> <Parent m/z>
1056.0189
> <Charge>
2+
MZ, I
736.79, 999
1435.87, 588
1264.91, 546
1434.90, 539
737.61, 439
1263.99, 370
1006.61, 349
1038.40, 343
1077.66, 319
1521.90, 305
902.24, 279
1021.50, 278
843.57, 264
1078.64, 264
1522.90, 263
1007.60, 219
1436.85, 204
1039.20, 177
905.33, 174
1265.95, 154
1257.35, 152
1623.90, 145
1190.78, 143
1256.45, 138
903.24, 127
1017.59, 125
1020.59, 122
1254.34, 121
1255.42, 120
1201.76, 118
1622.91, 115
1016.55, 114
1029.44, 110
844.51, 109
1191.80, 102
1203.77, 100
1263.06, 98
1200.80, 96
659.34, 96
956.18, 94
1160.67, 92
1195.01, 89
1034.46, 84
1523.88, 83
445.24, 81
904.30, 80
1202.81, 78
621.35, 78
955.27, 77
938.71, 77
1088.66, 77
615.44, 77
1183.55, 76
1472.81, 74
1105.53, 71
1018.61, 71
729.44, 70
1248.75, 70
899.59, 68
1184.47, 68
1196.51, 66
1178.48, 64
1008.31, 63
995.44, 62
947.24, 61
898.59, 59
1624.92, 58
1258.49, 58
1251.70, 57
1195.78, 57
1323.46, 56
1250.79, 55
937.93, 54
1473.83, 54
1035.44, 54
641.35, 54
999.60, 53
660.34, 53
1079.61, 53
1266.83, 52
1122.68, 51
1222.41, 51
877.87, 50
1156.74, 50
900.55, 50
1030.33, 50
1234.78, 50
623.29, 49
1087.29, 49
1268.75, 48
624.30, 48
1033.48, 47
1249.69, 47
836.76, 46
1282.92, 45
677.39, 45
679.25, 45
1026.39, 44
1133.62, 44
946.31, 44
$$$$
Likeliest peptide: SNTWTSPFLAYNNGLGGGVR [0.99]
Modified residues: none
Chemical formula: C94H139N27O29
Monoisotopic mass: 2110.0232 Da
Explained intensity: 37%
Backbone bonds with an ion: 11 of 19
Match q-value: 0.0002
Stretches of unproven order: S1-T3, P7-F8, G14-L15, G16-R20
Annotation: y5+ = 445.24 | y7+ = 615.44 | b6-H2O+ = 659.34 | b6+ = 677.39 | y8+ = 729.44 | y9+ = 843.57 | y9+ 13C = 844.51 | y17++ = 905.33 | y10+ = 1006.61 | y10+ 13C = 1007.60 | b9-H2O+ = 1016.55 | b9-NH3+ = 1017.59 | b9-NH3+ 13C = 1018.61 | b9+ = 1034.46 | b9+ 13C = 1035.44 | y11+ = 1077.66 | y11+ 13C = 1078.64 | b10-NH3+ = 1088.66 | b10+ = 1105.53 | y12+ = 1190.78 | y12+ 13C = 1191.80 | b11-NH3+ = 1251.70 | b11+ = 1268.75 | y14+ = 1434.90 | y14+ 13C = 1435.87 | y15+ = 1521.90 | y15+ 13C = 1522.90 | y16+ = 1622.91

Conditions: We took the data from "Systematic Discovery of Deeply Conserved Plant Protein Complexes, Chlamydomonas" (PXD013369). The sample derives from Chlamydomonas reinhardtii. Sample details: run type: fraction series; strain: UTEX 2337 (cell wall-less); material: whole cells; extract: nuclear extract (CelLytic PN kit); method: size exclusion fractionation (BioSep-SEC-s4000), Orbitrap Fusion; fraction: 27. Protease for the digest: trypsin. The fragment scans are low resolution (about ±0.5 m/z).